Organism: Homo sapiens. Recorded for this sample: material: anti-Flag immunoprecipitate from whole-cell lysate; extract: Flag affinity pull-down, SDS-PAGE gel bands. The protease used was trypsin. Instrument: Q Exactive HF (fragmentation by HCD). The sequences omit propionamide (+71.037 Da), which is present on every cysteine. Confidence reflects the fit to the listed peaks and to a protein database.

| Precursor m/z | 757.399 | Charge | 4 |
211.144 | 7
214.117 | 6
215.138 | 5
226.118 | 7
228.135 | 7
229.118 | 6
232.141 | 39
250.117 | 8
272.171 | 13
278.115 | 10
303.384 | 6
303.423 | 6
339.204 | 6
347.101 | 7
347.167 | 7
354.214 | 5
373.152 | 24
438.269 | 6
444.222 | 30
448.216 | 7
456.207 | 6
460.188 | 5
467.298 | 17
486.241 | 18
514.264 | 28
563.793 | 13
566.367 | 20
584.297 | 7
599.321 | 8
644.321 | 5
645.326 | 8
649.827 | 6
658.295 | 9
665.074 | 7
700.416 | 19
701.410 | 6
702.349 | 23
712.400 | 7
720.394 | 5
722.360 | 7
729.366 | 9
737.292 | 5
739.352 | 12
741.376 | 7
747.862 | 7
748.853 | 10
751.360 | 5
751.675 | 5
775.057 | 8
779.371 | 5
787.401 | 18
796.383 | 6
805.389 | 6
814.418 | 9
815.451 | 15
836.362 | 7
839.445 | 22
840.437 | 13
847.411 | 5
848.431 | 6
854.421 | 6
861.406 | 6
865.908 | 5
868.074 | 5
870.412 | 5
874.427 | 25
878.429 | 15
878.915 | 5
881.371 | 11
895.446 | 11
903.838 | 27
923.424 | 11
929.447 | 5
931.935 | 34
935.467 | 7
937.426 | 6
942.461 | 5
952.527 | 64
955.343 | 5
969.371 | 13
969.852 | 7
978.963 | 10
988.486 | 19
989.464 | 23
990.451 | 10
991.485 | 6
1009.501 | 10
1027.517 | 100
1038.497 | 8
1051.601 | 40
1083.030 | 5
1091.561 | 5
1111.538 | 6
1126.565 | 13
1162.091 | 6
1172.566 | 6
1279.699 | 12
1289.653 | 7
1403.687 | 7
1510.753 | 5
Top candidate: GEWIKPGAIVIDCGINYVPDDKKPN(deam)GR
ID confidence: fairly confident, 90%
Alternative assignments: none found
Modified residues: deamidation on N25
Molecular formula: C135H212N36O41S
Calculated monoisotopic mass: 3025.5331 Da
Share of listed intensity explained: 59%
Bond coverage: 18 of 26
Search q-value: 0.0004
Source protein: C-1-tetrahydrofolate synthase, cytoplasmic (MTHFD1, P11586)
Location: 224-250
Residues the ladder does not order: G1-W3, K5-A8, P19-D20, G26-R27
What each peak is: 232.141 -> y2, 347.167 -> y3, 444.222 -> y4, 700.416 -> y6, 815.451 -> y7, 1027.517 -> y9, 514.264 -> y9 2+, 1126.565 -> y10, 563.793 -> y10 2+, 1289.653 -> y11, 645.326 -> y11 2+, 1403.687 -> y12, 702.349 -> y12 2+, 787.401 -> y14 2+, 874.427 -> y15 2+, 931.935 -> y16 2+, 988.486 -> y17 2+, 373.152 -> b3, 486.241 -> b4, 839.445 -> b8, 952.527 -> b9, 1051.601 -> b10, 1279.699 -> b12, 1510.753 -> b14, 1009.501 -> y9-H2O, 865.908 -> y15-NH3 2+, 923.424 -> y16-NH3 2+, 942.461 -> b17-NH3 2+, 226.118 -> int(PGA), 228.135 -> int(IN), 229.118 -> int(ID), 250.117 -> int(NY-CO), 278.115 -> int(NY), 339.204 -> int(PGAI), 347.101 -> int(DCG), 354.214 -> int(KPGA), 438.269 -> int(PGAIV), 448.216 -> int(GINY), 456.207 -> int(PDDK), 460.188 -> int(IDCG)